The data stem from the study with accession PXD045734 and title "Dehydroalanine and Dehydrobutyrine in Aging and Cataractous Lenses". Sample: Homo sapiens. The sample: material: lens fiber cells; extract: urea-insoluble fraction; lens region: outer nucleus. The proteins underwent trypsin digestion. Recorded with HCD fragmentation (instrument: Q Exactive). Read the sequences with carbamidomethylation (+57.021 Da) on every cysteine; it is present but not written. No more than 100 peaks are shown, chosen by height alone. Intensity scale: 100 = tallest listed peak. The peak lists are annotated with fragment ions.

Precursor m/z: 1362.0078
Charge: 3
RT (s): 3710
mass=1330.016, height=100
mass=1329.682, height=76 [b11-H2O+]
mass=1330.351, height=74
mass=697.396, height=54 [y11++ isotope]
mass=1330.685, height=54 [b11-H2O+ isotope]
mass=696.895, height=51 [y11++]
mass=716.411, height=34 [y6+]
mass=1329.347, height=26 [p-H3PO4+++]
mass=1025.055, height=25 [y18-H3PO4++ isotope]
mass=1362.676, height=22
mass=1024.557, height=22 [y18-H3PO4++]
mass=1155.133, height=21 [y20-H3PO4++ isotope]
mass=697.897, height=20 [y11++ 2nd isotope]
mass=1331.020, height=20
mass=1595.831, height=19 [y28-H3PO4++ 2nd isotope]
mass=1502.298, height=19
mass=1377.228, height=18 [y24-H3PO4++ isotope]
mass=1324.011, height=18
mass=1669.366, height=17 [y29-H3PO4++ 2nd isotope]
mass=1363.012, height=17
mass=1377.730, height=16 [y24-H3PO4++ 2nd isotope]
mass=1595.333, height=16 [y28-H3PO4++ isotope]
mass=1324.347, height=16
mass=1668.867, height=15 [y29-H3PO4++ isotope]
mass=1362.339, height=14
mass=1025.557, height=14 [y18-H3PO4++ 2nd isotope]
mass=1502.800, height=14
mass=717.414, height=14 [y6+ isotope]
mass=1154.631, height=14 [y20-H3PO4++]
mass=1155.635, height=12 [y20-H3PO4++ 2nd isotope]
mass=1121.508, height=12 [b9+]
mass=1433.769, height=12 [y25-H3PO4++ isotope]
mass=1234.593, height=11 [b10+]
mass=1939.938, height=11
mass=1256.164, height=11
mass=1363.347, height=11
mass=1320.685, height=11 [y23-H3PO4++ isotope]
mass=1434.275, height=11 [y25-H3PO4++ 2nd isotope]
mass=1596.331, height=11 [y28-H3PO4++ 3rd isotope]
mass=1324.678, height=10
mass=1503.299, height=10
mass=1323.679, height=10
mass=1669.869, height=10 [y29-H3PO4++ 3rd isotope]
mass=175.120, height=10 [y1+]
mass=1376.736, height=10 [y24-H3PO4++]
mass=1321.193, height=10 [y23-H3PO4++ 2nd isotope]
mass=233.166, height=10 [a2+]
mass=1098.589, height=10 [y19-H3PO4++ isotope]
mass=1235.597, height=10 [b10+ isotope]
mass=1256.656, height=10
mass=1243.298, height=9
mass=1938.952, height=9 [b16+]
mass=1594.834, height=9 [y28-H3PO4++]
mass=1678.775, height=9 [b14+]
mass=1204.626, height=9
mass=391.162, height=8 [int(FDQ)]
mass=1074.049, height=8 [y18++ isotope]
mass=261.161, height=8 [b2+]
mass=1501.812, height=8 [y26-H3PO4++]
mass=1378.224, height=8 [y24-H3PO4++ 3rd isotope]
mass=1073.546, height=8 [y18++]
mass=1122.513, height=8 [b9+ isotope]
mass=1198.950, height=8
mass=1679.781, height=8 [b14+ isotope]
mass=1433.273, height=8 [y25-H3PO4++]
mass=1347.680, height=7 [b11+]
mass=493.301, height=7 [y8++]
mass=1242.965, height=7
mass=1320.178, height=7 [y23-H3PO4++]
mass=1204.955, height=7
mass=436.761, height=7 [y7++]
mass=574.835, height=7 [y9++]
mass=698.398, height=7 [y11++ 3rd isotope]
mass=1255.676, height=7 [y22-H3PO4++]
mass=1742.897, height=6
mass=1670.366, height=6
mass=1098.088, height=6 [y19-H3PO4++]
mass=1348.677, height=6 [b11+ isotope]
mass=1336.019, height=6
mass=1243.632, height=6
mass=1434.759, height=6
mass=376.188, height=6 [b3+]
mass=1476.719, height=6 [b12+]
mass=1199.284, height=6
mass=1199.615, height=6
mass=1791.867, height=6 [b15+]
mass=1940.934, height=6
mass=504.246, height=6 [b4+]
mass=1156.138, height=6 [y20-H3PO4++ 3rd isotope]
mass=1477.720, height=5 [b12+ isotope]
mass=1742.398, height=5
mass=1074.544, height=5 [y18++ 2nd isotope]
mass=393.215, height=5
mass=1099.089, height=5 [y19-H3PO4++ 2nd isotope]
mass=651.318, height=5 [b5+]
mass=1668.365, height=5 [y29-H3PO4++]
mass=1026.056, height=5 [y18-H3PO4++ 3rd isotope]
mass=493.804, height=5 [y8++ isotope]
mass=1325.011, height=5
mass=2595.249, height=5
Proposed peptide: LFDQFFGEHLLESDLFPTSTSLS[Phospho]PFYLRPPSFLR (99%)
Mods: phosphorylation on S23 | Calculated monoisotopic mass: 4082.9860 Da | Mass error: +3.8 ppm | Explained intensity: 64% | Backbone bonds with an ion: 17 of 33 | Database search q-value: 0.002 | Observed mass: 4083.002 Da